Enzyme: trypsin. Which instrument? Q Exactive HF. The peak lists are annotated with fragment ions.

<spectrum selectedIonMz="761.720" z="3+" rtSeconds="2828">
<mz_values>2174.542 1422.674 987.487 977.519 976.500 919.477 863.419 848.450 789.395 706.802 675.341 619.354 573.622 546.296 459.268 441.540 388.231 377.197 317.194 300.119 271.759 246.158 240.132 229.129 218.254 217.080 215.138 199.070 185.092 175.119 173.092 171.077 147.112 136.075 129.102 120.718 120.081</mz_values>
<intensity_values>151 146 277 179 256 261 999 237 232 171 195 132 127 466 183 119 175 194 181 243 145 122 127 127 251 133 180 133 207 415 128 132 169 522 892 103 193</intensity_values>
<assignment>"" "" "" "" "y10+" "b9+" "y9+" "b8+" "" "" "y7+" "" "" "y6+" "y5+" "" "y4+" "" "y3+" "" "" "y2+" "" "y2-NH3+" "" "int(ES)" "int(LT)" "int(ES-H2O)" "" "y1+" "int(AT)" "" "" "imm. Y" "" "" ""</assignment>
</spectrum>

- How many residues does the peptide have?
  Residues: 23.

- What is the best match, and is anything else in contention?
  KVLADGTYATESALTSESAAAAR, probability 0.99

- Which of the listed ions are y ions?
  y1, y2, y3, y4, y5, y6, y7, y9 and y10.